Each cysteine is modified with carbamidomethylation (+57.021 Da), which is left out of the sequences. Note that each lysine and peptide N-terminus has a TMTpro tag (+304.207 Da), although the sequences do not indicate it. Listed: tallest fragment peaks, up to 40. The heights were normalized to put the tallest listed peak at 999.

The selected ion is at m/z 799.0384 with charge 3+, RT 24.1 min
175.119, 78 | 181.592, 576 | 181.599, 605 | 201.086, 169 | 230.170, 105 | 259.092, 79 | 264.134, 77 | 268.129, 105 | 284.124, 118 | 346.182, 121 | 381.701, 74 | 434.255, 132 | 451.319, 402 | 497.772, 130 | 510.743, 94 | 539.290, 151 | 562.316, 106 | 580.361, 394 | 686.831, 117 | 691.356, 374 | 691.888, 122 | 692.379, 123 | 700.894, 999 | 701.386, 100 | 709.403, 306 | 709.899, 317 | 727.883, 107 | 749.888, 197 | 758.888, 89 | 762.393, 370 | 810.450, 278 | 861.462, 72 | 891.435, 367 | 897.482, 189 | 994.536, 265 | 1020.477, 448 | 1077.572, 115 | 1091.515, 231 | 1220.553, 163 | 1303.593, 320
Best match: EQEAEEAET(ph)PSTEEK, almost certain
PTMs: phosphorylation on T9 | Calculated monoisotopic mass: 2394.0973 Da | Bond coverage: 14 of 14 | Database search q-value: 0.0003
Labelled peaks:
175.119, 78 "none" | 181.592, 576 "none" | 181.599, 605 "none" | 201.086, 169 "EA internal" | 230.170, 105 "none" | 259.092, 79 "EE internal" | 264.134, 77 "none" | 268.129, 105 "none" | 284.124, 118 "none" | 346.182, 121 "none" | 381.701, 74 "none" | 434.255, 132 "b1" | 451.319, 402 "y1" | 497.772, 130 "y6(2+)" | 510.743, 94 "none" | 539.290, 151 "y7-H3PO4(2+)" | 562.316, 106 "b2" | 580.361, 394 "y2" | 686.831, 117 "none" | 691.356, 374 "b3" | 691.888, 122 "none" | 692.379, 123 "y3-NH3" | 700.894, 999 "none" | 701.386, 100 "none" | 709.403, 306 "y3" | 709.899, 317 "none" | 727.883, 107 "none" | 749.888, 197 "none" | 758.888, 89 "none" | 762.393, 370 "b4" | 810.450, 278 "y4" | 861.462, 72 "none" | 891.435, 367 "b5" | 897.482, 189 "y5" | 994.536, 265 "y6" | 1020.477, 448 "b6" | 1077.572, 115 "y7-H3PO4" | 1091.515, 231 "b7" | 1220.553, 163 "b8" | 1303.593, 320 "b9-H3PO4"

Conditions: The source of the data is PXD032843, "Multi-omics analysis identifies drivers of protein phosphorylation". Material from Mus musculus was analysed. Conditions of this sample: strain: Collaborative Cross strains (mixed in multiplex); material: heart; treatment: fasted 6 hours; extract: Fe-NTA phosphopeptide enrichment; multiplexed samples: male and female mice of 58 Collaborative Cross strains plus pooled reference. Digestion of the proteins employed trypsin. The fragments were produced by HCD.